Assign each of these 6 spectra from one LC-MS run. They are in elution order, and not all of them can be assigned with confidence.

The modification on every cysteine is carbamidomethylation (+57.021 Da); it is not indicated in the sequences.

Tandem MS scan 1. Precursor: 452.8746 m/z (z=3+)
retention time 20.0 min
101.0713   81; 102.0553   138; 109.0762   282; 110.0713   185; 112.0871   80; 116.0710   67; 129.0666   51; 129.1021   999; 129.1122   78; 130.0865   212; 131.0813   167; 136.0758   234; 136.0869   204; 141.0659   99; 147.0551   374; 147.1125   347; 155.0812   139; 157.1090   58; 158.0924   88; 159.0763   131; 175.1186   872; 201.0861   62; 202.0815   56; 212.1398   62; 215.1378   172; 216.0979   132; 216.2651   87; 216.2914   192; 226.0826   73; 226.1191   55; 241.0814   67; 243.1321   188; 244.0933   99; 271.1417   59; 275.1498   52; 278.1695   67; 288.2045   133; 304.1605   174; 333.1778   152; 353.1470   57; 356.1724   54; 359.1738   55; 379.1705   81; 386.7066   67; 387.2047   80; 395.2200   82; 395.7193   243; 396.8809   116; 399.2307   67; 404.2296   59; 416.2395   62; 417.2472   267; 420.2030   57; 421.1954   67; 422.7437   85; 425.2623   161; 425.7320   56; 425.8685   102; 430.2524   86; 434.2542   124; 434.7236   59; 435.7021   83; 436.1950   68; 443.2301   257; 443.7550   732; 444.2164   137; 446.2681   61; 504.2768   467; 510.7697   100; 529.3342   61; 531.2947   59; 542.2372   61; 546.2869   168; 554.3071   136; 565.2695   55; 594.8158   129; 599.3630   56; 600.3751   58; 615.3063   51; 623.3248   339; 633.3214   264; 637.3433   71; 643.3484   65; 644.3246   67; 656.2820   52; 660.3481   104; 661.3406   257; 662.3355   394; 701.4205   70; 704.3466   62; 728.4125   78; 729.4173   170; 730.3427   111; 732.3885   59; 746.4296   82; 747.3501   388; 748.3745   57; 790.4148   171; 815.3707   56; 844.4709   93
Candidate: [Delta:H(2)C(2)]-HTNYNM[Oxidation]EHIR
Confidence: 0.60
Fragment annotation: 175.1186 (y1), 288.2045 (y2), 425.2623 (y3), 554.3071 (y4), 815.3707 (y6), 379.1705 (b3), 542.2372 (b4), 656.2820 (b5), 157.1090 (y1-H2O), 158.0924 (y1-NH3), 637.3433 (y5-CH4SO), 136.0869 (a1), 102.0553 (imm. E), 110.0713 (imm. H), 112.0871 (imm. R-NH3), 129.1122 (imm. R), 136.0758 (imm. Y)

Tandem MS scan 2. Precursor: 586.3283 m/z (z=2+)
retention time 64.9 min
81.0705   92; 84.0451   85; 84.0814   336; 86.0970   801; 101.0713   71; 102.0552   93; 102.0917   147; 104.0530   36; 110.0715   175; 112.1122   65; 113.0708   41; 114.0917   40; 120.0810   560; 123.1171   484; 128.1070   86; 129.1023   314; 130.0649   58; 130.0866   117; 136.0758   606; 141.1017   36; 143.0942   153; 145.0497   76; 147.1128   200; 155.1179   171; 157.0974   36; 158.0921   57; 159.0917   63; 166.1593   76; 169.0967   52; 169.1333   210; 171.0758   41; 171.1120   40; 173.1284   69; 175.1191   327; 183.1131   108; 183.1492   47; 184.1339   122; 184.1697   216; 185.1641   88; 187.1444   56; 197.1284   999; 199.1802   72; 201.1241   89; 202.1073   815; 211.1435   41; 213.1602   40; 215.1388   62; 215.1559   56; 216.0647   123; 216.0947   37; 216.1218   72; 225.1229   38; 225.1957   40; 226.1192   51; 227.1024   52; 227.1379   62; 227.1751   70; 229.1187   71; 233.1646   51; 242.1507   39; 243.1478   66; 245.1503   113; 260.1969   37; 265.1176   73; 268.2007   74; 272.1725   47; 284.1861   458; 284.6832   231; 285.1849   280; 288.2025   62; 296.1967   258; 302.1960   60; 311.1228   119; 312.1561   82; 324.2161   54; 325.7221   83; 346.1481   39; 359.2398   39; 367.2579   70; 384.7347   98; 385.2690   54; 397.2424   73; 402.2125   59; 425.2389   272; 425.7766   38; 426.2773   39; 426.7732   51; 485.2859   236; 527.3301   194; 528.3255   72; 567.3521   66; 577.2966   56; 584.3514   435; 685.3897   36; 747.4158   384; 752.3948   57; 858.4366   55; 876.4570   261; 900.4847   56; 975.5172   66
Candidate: [Delta:H(2)C(2)]-LGVEYGPAAIR
Confidence: 0.85
Fragment annotation: 175.1191 (y1), 288.2025 (y2), 359.2398 (y3), 527.3301 (y5), 584.3514 (y6), 747.4158 (y7), 876.4570 (y8), 975.5172 (y9), 197.1284 (b2), 296.1967 (b3), 425.2389 (b4), 158.0921 (y1-NH3), 112.1122 (a1), 169.1333 (a2), 268.2007 (a3), 397.2424 (a4), 226.1192 (int. GPA), 84.0451 (imm. E-H2O), 86.0970 (imm. L/I), 102.0552 (imm. E), 136.0758 (imm. Y)

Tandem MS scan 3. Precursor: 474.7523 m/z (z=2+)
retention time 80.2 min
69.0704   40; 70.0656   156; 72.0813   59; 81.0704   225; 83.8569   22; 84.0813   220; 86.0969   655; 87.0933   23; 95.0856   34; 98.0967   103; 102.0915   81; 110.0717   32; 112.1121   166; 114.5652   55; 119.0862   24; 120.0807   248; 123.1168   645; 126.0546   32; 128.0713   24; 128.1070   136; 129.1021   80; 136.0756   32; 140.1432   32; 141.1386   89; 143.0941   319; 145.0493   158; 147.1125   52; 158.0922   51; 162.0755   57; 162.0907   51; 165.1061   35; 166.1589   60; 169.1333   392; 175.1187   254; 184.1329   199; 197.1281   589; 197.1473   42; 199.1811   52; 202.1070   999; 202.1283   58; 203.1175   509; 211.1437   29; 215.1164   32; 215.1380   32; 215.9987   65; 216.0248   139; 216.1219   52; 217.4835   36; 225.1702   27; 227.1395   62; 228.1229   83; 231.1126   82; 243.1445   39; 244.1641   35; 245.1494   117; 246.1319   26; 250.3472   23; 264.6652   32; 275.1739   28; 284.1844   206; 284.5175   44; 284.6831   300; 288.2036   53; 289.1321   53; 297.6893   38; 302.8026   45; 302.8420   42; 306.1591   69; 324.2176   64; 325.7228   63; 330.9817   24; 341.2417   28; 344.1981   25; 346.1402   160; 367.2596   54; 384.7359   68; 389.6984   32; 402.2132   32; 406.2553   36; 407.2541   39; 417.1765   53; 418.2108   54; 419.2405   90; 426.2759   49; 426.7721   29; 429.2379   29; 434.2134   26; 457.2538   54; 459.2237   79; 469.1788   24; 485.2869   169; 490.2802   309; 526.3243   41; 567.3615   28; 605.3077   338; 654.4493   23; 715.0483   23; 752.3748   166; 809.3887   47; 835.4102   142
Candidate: [Delta:H(2)C(2)]-IGFDAIMR
Confidence: 0.65
Fragment annotation: 175.1187 (y1), 306.1591 (y2), 419.2405 (y3), 490.2802 (y4), 605.3077 (y5), 752.3748 (y6), 809.3887 (y7), 197.1281 (b2), 344.1981 (b3), 459.2237 (b4), 158.0922 (y1-NH3), 289.1321 (y2-NH3), 402.2132 (y3-NH3), 112.1121 (a1), 169.1333 (a2), 86.0969 (imm. L/I), 120.0807 (imm. F)

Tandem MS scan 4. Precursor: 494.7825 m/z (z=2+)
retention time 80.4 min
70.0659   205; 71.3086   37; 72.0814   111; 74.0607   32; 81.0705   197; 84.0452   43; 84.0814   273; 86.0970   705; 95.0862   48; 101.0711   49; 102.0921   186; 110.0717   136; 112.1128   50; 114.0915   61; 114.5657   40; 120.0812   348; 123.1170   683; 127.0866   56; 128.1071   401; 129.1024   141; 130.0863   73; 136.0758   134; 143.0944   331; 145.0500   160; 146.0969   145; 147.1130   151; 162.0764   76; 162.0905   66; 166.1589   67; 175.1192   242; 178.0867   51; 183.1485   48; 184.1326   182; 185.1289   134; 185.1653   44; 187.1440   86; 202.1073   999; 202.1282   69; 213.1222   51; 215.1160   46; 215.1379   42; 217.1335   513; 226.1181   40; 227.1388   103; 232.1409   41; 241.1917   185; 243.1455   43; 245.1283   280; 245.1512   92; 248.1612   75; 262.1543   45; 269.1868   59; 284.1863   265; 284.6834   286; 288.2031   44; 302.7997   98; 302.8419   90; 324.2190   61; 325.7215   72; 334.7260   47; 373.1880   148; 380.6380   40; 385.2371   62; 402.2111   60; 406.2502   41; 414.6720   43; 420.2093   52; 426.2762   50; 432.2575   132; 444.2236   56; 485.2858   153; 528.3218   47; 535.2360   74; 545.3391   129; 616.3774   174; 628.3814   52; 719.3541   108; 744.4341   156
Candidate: [Delta:H(2)C(2)]-FAQALGSLR
Confidence: 0.85
Fragment annotation: 175.1192 (y1), 288.2031 (y2), 432.2575 (y4), 545.3391 (y5), 616.3774 (y6), 744.4341 (y7), 245.1283 (b2), 373.1880 (b3), 444.2236 (b4), 528.3218 (y5-NH3), 146.0969 (a1), 217.1335 (a2), 84.0452 (imm. Q-NH3), 86.0970 (imm. L/I), 101.0711 (imm. Q), 120.0812 (imm. F)

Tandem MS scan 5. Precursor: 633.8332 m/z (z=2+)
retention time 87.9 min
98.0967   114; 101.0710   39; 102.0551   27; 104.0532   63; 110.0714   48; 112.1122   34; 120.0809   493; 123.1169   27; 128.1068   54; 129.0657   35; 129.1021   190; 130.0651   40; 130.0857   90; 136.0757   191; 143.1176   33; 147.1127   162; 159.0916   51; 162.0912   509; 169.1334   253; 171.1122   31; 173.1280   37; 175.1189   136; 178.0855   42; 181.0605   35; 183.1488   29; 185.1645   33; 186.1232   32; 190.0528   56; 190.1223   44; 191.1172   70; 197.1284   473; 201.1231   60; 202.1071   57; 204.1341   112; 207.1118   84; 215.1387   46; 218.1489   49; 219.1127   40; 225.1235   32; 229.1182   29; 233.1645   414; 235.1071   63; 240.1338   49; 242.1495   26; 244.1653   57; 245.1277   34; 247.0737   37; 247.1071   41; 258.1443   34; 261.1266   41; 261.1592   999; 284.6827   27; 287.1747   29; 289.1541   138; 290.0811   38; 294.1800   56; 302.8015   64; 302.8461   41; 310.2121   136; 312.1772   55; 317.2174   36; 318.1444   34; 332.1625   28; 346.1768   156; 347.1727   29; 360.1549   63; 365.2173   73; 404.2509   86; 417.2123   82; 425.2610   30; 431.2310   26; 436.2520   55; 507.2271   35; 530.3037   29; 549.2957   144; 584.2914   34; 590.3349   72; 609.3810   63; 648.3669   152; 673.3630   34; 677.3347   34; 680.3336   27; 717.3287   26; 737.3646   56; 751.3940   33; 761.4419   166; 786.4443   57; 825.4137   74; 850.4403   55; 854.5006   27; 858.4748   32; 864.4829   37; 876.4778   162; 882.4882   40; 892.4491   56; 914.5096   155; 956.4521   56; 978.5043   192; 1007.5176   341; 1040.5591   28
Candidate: [Delta:H(2)C(2)]-VYGALM[Oxidation]WSLGK
Confidence: 0.85
Fragment annotation: 147.1127 (y1), 204.1341 (y2), 317.2174 (y3), 404.2509 (y4), 590.3349 (y5), 737.3646 (y6), 850.4403 (y7), 978.5043 (y9), 289.1541 (b2), 346.1768 (b3), 417.2123 (b4), 530.3037 (b5), 677.3347 (b6), 129.1021 (y1-H2O), 130.0857 (y1-NH3), 186.1232 (y2-H2O), 673.3630 (y6-CH4SO), 914.5096 (y9-CH4SO), 98.0967 (a1), 261.1592 (a2), 240.1338 (int. SLG-H2O), 242.1495 (int. GAL), 258.1443 (int. SLG), 332.1625 (int. ALM[Oxidation]), 104.0532 (imm. M), 136.0757 (imm. Y), 159.0916 (imm. W)

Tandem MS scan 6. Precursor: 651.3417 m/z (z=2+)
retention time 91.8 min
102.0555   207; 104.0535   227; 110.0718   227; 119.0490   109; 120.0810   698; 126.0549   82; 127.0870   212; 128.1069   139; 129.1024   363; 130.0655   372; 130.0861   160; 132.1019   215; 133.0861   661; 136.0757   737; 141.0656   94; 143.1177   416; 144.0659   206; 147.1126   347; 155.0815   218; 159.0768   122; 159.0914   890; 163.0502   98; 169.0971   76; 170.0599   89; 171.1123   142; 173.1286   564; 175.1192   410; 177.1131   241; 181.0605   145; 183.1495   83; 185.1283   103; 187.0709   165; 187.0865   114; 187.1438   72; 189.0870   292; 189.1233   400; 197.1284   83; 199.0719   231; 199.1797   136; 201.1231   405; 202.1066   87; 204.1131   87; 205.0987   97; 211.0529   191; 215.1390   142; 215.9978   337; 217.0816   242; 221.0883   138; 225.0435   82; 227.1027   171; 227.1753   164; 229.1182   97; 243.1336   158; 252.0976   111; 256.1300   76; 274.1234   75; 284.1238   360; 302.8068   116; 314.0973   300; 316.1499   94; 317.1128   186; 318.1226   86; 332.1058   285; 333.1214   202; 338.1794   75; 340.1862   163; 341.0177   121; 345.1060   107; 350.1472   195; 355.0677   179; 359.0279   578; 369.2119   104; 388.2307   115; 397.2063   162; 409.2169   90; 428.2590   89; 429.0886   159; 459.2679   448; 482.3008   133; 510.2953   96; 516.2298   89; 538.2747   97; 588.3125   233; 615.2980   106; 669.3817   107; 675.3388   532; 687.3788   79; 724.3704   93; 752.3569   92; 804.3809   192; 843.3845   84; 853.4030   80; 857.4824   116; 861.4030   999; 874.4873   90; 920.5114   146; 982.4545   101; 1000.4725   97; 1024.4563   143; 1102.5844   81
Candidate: DTDIAVHTFLGI
Confidence: 0.98
Fragment annotation: 132.1019 (y1), 189.1233 (y2), 687.3788 (y6), 857.4824 (y8), 217.0816 (b2), 332.1058 (b3), 516.2298 (b5), 615.2980 (b6), 752.3569 (b7), 853.4030 (b8), 1000.4725 (b9), 171.1123 (y2-H2O), 199.0719 (b2-H2O), 314.0973 (b3-H2O), 982.4545 (b9-H2O), 189.0870 (a2), 110.0718 (imm. H), 120.0810 (imm. F)

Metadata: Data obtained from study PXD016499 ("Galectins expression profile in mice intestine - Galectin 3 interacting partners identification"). Taxonomy: Mus musculus. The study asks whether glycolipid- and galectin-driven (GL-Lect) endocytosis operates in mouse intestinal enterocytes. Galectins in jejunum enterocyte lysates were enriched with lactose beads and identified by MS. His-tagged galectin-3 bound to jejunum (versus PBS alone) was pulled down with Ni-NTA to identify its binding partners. Sample conditions: strain: C57BL/6; material: jejunum enterocytes. Digestion protease: trypsin. The experiment used HCD for fragmentation.